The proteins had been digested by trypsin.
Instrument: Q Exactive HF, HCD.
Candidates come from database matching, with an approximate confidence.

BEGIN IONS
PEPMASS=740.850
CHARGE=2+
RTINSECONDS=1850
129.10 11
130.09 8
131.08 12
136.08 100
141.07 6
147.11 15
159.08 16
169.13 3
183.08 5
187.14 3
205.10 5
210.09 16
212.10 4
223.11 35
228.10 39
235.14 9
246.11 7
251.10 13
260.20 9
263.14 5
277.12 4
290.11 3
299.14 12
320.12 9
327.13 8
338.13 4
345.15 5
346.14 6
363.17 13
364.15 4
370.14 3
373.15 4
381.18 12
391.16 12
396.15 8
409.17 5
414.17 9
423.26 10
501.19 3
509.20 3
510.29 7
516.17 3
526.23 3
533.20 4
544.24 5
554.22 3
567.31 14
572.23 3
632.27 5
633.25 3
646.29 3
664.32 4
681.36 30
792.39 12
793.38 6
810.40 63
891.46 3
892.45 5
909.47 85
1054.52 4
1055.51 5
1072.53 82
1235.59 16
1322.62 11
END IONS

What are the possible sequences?
ASSYYVENGSYLK, near certain

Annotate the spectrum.
mz,ion
147.11,y1
260.20,y2
423.26,y3
510.29,y4
567.31,y5
681.36,y6
810.40,y7
909.47,y8
1072.53,y9
1235.59,y10
1322.62,y11
159.08,b2
246.11,b3
409.17,b4
572.23,b5
129.10,y1-18
130.09,y1-17
792.39,y7-18
891.46,y8-18
1054.52,y9-18
1055.51,y9-17
141.07,b2-18
228.10,b3-18
391.16,b4-18
554.22,b5-18
131.08,a2
381.18,a4
544.24,a5
223.11,internal-SY-28
235.14,internal-YV-28
251.10,internal-SY
263.14,internal-YV
299.14,internal-YY-28
320.12,internal-SSY-18
327.13,internal-YY
338.13,internal-SSY
396.15,internal-SYY-18
414.17,internal-SYY
501.19,internal-SSYY
136.08,imm. Y

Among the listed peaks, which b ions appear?
b2, b3, b4 and b5.